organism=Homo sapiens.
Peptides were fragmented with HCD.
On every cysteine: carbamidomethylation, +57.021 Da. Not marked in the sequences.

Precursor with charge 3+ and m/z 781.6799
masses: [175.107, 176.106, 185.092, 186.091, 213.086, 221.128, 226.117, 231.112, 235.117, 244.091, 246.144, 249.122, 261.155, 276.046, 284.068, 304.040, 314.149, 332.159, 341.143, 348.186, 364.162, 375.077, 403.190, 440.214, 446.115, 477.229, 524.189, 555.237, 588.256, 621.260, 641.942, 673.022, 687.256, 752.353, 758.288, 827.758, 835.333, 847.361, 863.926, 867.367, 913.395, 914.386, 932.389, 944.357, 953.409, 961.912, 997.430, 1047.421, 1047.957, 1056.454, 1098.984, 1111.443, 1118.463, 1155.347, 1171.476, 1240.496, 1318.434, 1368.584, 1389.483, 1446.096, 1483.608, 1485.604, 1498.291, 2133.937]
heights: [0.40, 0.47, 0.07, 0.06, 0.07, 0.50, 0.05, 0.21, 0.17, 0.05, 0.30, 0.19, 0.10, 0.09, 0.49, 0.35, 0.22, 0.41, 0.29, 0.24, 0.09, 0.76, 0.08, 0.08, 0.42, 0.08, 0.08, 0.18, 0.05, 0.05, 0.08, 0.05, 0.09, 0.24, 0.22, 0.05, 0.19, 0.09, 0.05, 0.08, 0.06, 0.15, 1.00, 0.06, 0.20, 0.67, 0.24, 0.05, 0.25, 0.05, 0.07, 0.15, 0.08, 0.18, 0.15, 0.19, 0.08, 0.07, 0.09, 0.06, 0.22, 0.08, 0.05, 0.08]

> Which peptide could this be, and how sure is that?
  FTTAPDQVDKEDEDFQESNK (99%)

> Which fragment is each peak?
221.128  a2
231.112  b2-H2O
249.122  b2
261.155  y2
332.159  b3-H2O
341.143  internal-PDQ
348.186  y3
403.190  b4-H2O
440.214  internal-PDQV
477.229  y4
555.237  internal-PDQVD
588.256  y5-NH3
752.353  y6
847.361  y14-NH3^2+
913.395  y15^2+
953.409  y16-NH3^2+
961.912  y16^2+
997.430  y17^2+
1047.957  y18^2+
1111.443  y9
1240.496  y10
1368.584  y11
1483.608  y12

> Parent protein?
Ceruloplasmin (CP, P00450), residues 600 to 619.

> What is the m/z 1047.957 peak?
That's y18^2+ at m/z 1047.957, in other words the last 18 residues (TAPDQVDKEDEDFQESNK), charge 2+.

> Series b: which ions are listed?
b2.